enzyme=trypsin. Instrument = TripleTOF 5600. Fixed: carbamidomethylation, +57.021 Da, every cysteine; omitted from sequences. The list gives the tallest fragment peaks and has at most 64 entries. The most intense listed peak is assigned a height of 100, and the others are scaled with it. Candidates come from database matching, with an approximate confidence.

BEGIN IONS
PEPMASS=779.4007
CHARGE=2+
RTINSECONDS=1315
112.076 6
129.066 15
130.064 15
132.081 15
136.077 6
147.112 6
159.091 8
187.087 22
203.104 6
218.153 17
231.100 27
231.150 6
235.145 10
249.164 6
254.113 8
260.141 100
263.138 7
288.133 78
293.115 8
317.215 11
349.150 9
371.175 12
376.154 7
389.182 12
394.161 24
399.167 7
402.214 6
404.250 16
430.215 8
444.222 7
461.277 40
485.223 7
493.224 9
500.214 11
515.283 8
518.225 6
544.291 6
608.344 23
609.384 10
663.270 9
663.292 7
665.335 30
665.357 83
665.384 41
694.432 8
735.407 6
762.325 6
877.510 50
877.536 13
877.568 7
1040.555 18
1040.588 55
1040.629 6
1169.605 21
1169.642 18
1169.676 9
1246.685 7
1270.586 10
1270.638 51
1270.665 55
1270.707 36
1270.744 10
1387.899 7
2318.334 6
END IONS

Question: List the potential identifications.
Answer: TWTEYVLGFGSVAK
Confidence in the match: 0.99

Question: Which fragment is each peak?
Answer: 147.112 y1 | 218.153 y2 | 317.215 y3 | 404.250 y4 | 461.277 y5 | 608.344 y6 | 665.357 y7 | 877.510 y9 | 1040.588 y10 | 1169.605 y11 | 1270.665 y12 | 288.133 b2 | 389.182 b3 | 518.225 b4 | 371.175 b3-H2O | 500.214 b4-H2O | 663.270 b5-H2O | 260.141 a2 | 235.145 YV-CO internal | 263.138 YV internal | 293.115 EY internal | 349.150 GFGS internal | 394.161 TEY internal | 136.077 Y immonium | 159.091 W immonium